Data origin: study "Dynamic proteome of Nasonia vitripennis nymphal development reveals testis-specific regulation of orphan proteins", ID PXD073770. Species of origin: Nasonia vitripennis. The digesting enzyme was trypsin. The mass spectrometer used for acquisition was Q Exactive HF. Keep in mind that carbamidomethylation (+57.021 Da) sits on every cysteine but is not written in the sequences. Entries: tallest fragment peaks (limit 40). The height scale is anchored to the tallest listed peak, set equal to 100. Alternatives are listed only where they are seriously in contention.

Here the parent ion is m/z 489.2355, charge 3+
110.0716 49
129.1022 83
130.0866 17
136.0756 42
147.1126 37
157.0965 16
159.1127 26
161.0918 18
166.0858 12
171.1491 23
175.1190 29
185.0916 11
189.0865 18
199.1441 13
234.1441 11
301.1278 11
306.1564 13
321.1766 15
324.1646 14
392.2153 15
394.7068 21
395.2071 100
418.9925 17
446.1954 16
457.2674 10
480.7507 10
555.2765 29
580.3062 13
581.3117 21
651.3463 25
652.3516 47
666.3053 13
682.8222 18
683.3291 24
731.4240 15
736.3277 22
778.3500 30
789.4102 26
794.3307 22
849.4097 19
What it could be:
- TSEGHSALQYASSK (prob. 99%)
Modifications: none; Calculated monoisotopic mass: 1464.6845 Da; Error: +0.1 ppm; Protein's organism: Nasonia vitripennis
Annotated peaks: 129.1022 [y1-H2O], 110.0716 [immonium H], 136.0756 [immonium Y], 147.1126 [y1], 555.2765 [y5], 683.3291 [y6], 682.8222 [y13²⁺], 161.0918 [y3²⁺], 189.0865 [b2], 130.0866 [y1-NH3], 321.1766 [y3], 392.2153 [y4], 666.3053 [y6-NH3], 234.1441 [y2]